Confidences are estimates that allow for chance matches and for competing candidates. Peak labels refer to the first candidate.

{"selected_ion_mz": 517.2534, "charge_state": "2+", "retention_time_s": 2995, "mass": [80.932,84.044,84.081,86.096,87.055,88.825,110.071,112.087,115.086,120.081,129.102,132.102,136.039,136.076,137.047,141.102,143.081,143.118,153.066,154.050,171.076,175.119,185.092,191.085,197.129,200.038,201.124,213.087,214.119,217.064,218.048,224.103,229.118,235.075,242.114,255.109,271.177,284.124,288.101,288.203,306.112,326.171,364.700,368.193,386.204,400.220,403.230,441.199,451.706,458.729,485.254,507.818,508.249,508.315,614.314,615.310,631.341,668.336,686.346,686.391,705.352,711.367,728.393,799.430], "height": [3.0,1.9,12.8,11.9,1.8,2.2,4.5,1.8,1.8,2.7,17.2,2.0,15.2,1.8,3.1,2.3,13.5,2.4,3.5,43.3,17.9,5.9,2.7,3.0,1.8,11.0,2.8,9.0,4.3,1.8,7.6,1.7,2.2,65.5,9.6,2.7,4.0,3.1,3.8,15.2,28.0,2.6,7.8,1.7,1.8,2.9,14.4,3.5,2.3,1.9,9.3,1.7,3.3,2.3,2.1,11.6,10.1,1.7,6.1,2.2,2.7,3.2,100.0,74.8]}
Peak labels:
y1 +L	132.10
y2 +R	288.20
y3 +D	403.23
y5 +DL	631.34
y6 +P	728.39
y6 2+	364.70
y7 +A	799.43
y7 2+	400.22
b2 +SM(ox)	235.08
b3 +A	306.11
b8 2+	451.71
y2-NH3	271.18
y3-NH3	386.20
y5-NH3	614.31
y6-NH3	711.37
b2-CH4SO	171.08
b2-H2O	217.06
b3-CH4SO	242.11
b3-H2O	288.10
prec-CH4SO 2+	485.25
prec-H2O 2+	508.25
internal PD-CO	185.09
internal DL-CO	201.12
internal PD	213.09
internal DL	229.12
internal APD	284.12
internal PDL	326.17
internal PDLD	441.20
imm L/I	86.10
imm R-NH3	112.09
Candidates, best first: {"SM(ox)APDLDRL": "99%"}
Monoisotopic mass: 1032.4910 Da
Matched intensity: 67%
Bonds covered: 6 of 8
From protein: Nesprin-1 (SYNE1, Q8NF91)
Protein positions: 7405-7413
Protein's organism: Homo sapiens
Neutral mass: 1032.492 Da
Stretches of unproven order: S1-M2, D5-L6

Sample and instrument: Source species: Homo sapiens. Prep note: protease digestion skipped. MS/MS on Orbitrap Fusion, fragmentation by HCD.